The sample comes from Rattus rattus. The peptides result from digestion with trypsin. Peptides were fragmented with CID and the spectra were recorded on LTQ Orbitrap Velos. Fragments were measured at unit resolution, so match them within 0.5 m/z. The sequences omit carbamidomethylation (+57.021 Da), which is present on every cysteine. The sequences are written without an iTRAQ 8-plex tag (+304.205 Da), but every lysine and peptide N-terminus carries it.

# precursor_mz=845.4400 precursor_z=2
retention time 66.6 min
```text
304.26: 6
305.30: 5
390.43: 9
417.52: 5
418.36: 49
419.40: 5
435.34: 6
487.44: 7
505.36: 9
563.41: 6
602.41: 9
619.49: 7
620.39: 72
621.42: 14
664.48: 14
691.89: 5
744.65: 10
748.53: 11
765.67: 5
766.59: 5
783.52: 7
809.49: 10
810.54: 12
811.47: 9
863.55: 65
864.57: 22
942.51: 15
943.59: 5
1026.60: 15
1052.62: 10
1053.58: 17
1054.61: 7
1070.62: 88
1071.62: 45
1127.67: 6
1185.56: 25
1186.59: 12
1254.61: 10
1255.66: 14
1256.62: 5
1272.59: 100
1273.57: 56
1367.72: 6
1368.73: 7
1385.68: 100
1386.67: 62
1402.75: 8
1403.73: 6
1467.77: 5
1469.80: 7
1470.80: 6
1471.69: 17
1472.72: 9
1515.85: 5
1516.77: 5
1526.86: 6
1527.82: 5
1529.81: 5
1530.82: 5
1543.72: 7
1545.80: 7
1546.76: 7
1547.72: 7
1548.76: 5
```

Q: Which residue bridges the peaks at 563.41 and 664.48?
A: For a gap of 101.07, the match is threonine (T), with residue mass 101.05.

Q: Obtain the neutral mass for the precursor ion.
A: Mass (neutral) 1688.865 Da, computed as (m/z − 1.00728) × 2.

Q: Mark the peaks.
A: 435.34 is y3; 563.41 is y4; 664.48 is y5; 942.51 is y7; 1070.62 is y8; 1185.56 is y9; 1272.59 is y10; 418.36 is b1; 505.36 is b2; 620.39 is b3; 748.53 is b4; 863.55 is b5; 1026.60 is b6; 1127.67 is b7; 1255.66 is b8; 1402.75 is b9; 1515.85 is b10; 809.49 is y6-H2O; 810.54 is y6-NH3; 1052.62 is y8-H2O; 1053.58 is y8-NH3; 1254.61 is y10-H2O; 487.44 is b2-H2O; 602.41 is b3-H2O; 1385.68 is b9-NH3; 390.43 is a1; 419.40 is b1 iso1; 621.42 is b3 iso1; 864.57 is b5 iso1; 943.59 is y7 iso1; 1054.61 is y8-NH3 iso1; 1071.62 is y8 iso1; 1186.59 is y9 iso1; 1256.62 is b8 iso1; 1273.57 is y10 iso1; 1386.67 is b9-NH3 iso1; 1403.73 is b9 iso1; 1516.77 is b10 iso1

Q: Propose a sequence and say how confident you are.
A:
1. LSDQDYTQFIR (confidence 99%)

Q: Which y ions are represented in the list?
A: y3, y4, y5, y7, y8, y9 and y10.

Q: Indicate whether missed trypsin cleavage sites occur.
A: No missed sites.